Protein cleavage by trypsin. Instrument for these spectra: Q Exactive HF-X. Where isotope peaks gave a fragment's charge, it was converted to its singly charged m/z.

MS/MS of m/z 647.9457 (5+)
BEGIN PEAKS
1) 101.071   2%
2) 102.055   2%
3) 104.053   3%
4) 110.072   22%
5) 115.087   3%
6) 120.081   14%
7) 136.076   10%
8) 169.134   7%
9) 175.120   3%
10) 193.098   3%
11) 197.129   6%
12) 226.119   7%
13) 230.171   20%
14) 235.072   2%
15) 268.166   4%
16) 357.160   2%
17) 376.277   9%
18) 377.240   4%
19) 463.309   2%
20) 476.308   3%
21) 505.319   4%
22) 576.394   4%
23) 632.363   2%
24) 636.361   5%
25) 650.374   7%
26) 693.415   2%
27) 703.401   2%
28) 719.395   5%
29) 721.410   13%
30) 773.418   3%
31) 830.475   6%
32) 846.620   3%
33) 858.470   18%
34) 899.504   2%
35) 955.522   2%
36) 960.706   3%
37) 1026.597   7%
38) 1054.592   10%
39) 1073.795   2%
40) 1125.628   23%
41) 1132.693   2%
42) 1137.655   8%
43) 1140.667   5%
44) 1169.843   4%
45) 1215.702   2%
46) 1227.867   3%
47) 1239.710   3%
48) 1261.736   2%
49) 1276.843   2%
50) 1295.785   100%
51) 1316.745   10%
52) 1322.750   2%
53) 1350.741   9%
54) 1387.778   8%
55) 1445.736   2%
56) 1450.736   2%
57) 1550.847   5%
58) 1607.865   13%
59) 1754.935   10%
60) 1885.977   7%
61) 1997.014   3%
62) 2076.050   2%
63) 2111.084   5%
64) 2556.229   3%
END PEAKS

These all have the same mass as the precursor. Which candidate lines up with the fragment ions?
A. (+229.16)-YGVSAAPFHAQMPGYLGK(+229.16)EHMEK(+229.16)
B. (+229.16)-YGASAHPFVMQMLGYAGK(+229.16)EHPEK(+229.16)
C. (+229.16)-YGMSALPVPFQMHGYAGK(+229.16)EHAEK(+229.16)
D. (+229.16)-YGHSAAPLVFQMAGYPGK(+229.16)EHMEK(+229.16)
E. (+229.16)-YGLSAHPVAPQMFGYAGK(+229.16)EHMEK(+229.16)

Answer: E, (+229.16)-YGLSAHPVAPQMFGYAGK(+229.16)EHMEK(+229.16). b and y ions matched to peaks: 5 for A, 2 for B, 2 for C, 7 for D and 18 for E.

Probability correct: 0.99
Annotated peaks:
* 1125.628 = b9+
* 110.072 = imm(H)
* 230.171 = intact tag
* 858.470 = b6+
* 120.081 = imm(F)
* 721.410 = b5+
* 1607.865 = y10+
* 1054.592 = b8+
* 1754.935 = y11+
* 136.076 = imm(Y)
* 1316.745 = y7+
* 1350.741 = b11+
* 376.277 = y1+
* 1387.778 = y8+
* 226.119 = PQ internal
* 1026.597 = a8+
* 650.374 = b4+
* 1885.977 = y12+
* 169.134 = PV-CO internal
* 830.475 = a6+
* 197.129 = PV internal
* 636.361 = y3+
* 1550.847 = y9+
* 2111.084 = y14+
* 268.166 = PVA internal
* 505.319 = y2+
* 104.053 = imm(M)
* 773.418 = y4+
* 1997.014 = y13-NH3+
* 955.522 = b7+
* 101.071 = imm(Q)
* 693.415 = a5+
* 102.055 = imm(E)
* 703.401 = b5-H2O+
* 357.160 = PQM internal
* 632.363 = b4-H2O+
* 1322.750 = a11+